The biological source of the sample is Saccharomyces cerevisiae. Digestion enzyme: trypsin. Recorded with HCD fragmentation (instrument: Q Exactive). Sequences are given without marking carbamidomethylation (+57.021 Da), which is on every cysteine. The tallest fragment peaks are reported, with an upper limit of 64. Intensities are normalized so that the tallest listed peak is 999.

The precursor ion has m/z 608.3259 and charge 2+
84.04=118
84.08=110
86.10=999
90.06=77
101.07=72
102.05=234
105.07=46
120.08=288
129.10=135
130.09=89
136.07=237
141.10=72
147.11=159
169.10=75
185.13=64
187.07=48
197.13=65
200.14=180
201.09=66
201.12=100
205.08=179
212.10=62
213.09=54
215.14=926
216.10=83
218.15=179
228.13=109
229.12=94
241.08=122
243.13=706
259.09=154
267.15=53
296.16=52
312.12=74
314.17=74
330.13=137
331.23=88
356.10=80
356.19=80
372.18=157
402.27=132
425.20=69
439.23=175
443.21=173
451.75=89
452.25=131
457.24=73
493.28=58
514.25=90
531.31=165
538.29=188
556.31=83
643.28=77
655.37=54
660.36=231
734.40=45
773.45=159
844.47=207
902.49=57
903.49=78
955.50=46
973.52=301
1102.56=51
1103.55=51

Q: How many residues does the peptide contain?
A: Number of residues: 11.

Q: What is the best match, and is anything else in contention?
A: LEEALEEAIAK 99%

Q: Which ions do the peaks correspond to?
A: Imm-E-H2O = 84.04, Imm-K-NH3 = 84.08, Imm-L/I = 86.10, Imm-E = 102.05, y1-H2O = 129.10, y1-NH3 = 130.09, y1 = 147.11, internal AL = 185.13, y2-H2O = 200.14, internal EA = 201.09, y2-NH3 = 201.12, a2 = 215.14, y2 = 218.15, internal EE-H2O = 241.08, b2 = 243.13, internal EE = 259.09, internal EAL-H2O = 296.16, internal EEA-H2O = 312.12, internal EAL = 314.17, internal EEA = 330.13, y3 = 331.23, b3 = 372.18, y4 = 402.27, b4-H2O = 425.20, b4 = 443.21, y5 = 531.31, b5-H2O = 538.29, b5 = 556.31, y6 = 660.36, y7 = 773.45, y8 = 844.47, y9-H2O = 955.50, y9 = 973.52, y10 = 1102.56, y10 isotope = 1103.55

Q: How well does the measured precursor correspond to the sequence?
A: Theoretical m/z = 608.3270, thus error = -1.8 ppm.

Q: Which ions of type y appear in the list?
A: y1, y2, y3, y4, y5, y6, y7, y8, y9 and y10.